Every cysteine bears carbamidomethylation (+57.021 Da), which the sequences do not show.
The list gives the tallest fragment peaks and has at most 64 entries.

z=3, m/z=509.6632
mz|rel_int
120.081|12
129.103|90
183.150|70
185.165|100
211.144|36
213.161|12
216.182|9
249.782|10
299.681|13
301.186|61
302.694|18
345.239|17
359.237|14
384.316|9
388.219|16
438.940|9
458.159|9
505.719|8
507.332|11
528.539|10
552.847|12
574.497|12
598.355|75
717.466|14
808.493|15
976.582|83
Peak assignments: 301.186 [y3], 388.219 [y4], 598.355 [y6], 299.681 [y6++], 808.493 [y8], 976.582 [y10], 552.847 [y11++], 438.940 [y13+++], 213.161 [b2], 129.103 [y1-H2O], 185.165 [a2], 183.150 [internal-PI-CO], 211.144 [internal-PI], 507.332 [internal-PIKPA]
Candidate: LVPIKPAPLPLSPGK
Assignment confidence: 0.99
Competing matches: none found
Chemical formula: C74H127N17O17; Monoisotopic mass: 1525.9596 Da; Precursor error: +5.4 ppm; Explained intensity: 81%; Organism: Homo sapiens; Precursor neutral mass: 1525.968 Da; Order not fixed by the main ion series: L1-V2, P3-I4, P6-A7, P8-L9, P10-L11, P13-K15

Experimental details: Origin (species): Homo sapiens. Experimental condition: fraction: 09. The protease here was trypsin. Ions fragmented via HCD.